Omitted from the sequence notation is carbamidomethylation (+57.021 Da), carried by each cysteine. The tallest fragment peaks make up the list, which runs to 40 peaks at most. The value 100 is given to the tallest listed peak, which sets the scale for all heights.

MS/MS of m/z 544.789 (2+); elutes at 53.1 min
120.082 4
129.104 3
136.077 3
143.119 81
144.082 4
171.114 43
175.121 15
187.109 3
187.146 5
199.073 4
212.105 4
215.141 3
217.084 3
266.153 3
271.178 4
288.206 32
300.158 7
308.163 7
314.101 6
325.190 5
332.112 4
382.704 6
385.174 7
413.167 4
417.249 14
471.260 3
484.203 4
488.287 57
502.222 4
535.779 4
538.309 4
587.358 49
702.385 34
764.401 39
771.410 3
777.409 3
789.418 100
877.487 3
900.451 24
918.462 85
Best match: GLESDVAELR
Assignment confidence: 99%
Could also be: none found
Modified residues: none; Share of listed intensity explained: 84%; Cleavages seen: 8 of 9; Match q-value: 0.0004; Residues the ladder does not order: G1-L2
Annotation: 789.418 -> y7+, 918.462 -> y8+, 143.119 -> a2+, 488.287 -> y4+, 587.358 -> y5+, 171.114 -> b2+, 702.385 -> y6+, 288.206 -> y2+, 900.451 -> y8-H2O+, 175.121 -> y1+, 417.249 -> y3+, 300.158 -> b3+, 314.101 -> int ESD-H2O, 535.779 -> precursor-H2O++, 271.178 -> y2-NH3+, 332.112 -> int ESD, 502.222 -> b5+, 199.073 -> int ES-H2O, 217.084 -> int ES, 771.410 -> y7-H2O+, 471.260 -> y4-NH3+

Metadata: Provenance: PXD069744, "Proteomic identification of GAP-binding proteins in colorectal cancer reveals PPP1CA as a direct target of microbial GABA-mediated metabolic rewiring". Species: Homo sapiens. Sample conditions: strain: RKO; material: cell lysate; health: colorectal cancer; treatment: vehicle (DMSO). Proteins were cut into peptides with trypsin. Fragmentation by HCD; spectra measured on Orbitrap Fusion Lumos.